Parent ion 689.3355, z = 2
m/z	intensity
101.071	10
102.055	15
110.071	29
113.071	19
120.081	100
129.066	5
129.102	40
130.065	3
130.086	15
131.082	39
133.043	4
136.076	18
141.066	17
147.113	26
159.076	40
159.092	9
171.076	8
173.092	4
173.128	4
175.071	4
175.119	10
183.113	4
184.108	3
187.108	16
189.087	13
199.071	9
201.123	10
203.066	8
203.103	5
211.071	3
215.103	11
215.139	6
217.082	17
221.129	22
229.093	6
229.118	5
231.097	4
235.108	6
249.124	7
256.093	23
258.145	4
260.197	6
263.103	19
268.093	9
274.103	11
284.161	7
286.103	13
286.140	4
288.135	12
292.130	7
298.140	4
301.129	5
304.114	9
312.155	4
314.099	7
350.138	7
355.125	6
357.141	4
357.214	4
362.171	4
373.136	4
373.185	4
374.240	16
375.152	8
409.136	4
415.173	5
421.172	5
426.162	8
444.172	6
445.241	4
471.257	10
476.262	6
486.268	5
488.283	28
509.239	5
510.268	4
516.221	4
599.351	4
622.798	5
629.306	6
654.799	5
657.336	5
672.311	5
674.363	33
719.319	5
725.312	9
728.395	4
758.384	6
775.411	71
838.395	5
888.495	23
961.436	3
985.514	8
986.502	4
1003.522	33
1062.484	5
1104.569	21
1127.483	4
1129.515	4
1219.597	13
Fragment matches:
147.11 → y1 +K
260.20 → y2 +L
374.24 → y3 +N
488.28 → y4 +N
674.36 → y5 +W
775.41 → y6 +T
888.50 → y7 +I
1003.52 → y8 +S[Formyl]
1104.57 → y9 +T
1219.60 → y10 +D
159.08 → b2 +AS
274.10 → b3 +D
375.15 → b4 +T
129.10 → y1-H2O
130.09 → y1-NH3
357.21 → y3-NH3
471.26 → y4-NH3
657.34 → y5-NH3
758.38 → y6-NH3
985.51 → y8-H2O
986.50 → y8-NH3
141.07 → b2-H2O
256.09 → b3-H2O
357.14 → b4-H2O
131.08 → a2
175.07 → internal SD-CO
189.09 → internal DT-CO
199.07 → internal DT-H2O
201.12 → internal S[Formyl]I-CO
203.07 → internal SD
215.14 → internal IT
217.08 → internal DT
229.09 → internal NN
229.12 → internal S[Formyl]I
286.10 → internal SDT-H2O
288.14 → internal TW
301.13 → internal WN
304.11 → internal SDT
415.17 → internal WNN
516.22 → internal TWNN
159.09 → immonium W
Top hit: ASDTS[Formyl]ITWNNLK (probable, 90%)
PTMs: formylation on S5 | Molecular formula: C59H92N16O22 | Mass error: -0.6 ppm | Share of listed intensity explained: 55% | Bond coverage: 10 of 11 | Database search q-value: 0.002 | Residues the ladder does not order: A1-S2

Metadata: This one is from Mus musculus. Sample conditions: material: blood plasma. The protease here was trypsin. The method of fragmentation was HCD.